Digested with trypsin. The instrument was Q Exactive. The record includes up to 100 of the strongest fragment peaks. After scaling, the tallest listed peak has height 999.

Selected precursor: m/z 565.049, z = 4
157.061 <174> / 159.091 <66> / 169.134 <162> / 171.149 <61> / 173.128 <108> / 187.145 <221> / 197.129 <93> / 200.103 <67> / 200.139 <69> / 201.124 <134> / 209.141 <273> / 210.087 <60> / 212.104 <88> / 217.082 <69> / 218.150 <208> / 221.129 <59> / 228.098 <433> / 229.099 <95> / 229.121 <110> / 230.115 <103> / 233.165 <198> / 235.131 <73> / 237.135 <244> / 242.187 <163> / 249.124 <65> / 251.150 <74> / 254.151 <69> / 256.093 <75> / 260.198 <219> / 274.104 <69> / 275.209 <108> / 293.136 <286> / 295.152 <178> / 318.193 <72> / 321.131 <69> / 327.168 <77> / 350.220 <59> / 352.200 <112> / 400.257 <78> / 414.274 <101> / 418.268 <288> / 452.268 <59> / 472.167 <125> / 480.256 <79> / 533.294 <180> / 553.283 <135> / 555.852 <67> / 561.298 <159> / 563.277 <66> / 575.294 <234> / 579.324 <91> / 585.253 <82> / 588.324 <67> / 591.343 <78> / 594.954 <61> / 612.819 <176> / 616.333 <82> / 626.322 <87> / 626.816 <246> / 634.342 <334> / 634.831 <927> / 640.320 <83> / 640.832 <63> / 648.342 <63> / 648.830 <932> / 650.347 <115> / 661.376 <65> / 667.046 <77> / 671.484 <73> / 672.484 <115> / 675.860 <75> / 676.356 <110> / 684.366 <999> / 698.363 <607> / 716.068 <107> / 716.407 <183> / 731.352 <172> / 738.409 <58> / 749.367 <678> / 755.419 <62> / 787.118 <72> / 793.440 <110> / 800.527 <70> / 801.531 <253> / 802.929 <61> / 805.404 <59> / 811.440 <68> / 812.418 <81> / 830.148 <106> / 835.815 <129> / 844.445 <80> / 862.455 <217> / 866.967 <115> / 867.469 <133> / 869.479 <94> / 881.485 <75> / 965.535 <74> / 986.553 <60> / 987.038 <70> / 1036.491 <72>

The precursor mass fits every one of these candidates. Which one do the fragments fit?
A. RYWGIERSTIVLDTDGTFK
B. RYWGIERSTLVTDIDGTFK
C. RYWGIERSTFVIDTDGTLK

RYWGIERSTFVIDTDGTLK, candidate C. Tally of matched b and y ions: 5 for A, 5 for B and 13 for C.

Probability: 0.99
Marked peaks: 260.20 [y(2)]; 418.27 [y(4)]; 533.29 [y(5)]; 634.34 [y(6)]; 749.37 [y(7)]; 862.46 [y(8)]; 563.28 [b(4)]; 676.36 [b(5)]; 805.40 [b(6)]; 575.29 [b(9)(2+)]; 648.83 [b(10)(2+)]; 698.36 [b(11)(2+)]; 812.42 [b(13)(2+)]; 242.19 [y(2)-18]; 400.26 [y(4)-18]; 201.12 [y(4)-17(2+)]; 616.33 [y(6)-18]; 731.35 [y(7)-18]; 844.45 [y(8)-18]; 640.32 [b(10)-17(2+)]; 256.09 [int(TDG-18)]; 274.10 [int(TDG)]; 159.09 [imm W]